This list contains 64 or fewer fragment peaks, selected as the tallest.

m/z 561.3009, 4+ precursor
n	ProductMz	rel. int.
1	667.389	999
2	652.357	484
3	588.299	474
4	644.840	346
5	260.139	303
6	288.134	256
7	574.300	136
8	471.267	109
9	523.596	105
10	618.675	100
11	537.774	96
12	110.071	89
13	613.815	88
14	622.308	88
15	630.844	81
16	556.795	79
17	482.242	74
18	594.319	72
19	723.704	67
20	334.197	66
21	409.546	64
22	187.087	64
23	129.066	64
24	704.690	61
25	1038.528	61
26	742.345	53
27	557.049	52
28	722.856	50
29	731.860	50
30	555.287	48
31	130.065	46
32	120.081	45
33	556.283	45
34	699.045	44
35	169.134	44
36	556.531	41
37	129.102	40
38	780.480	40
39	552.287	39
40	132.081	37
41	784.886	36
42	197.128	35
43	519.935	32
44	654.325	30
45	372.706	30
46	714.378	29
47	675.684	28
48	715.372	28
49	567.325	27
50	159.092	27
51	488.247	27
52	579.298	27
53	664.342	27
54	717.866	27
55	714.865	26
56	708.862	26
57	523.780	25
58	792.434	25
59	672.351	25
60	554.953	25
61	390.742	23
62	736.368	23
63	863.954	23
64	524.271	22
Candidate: TWTGAAAGPRTPSAHIPVPAQR (90%)
Modifications: none
Formula: C99H156N32O28
Mass error: -1.0 ppm
Matched intensity: 52%
Bonds covered: 7 of 21
Observed mass: 2241.174 Da
Residues the ladder does not order: G4-A7, G8-H15, P17-V18, P19-R22
Labelled peaks: 110.071 -> H immonium, 129.066 -> internal GA, 159.092 -> W immonium, 169.134 -> internal PV-28, 197.128 -> internal PV, 260.139 -> a2, 288.134 -> b2, 334.197 -> y6(2+), 390.742 -> y7(2+), 471.267 -> y4, 488.247 -> b15(3+), 556.795 -> prec-18(4+), 557.049 -> prec-17(4+), 618.675 -> y19(3+), 652.357 -> y20(3+), 654.325 -> b14-18(2+), 667.389 -> y6, 714.378 -> y21(3+), 722.856 -> b15-18(2+), 731.860 -> b15(2+), 780.480 -> y7, 792.434 -> y15(2+)

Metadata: Experimental condition: run type: standard. Precursor fragmentation: HCD. Material: synthetic peptides.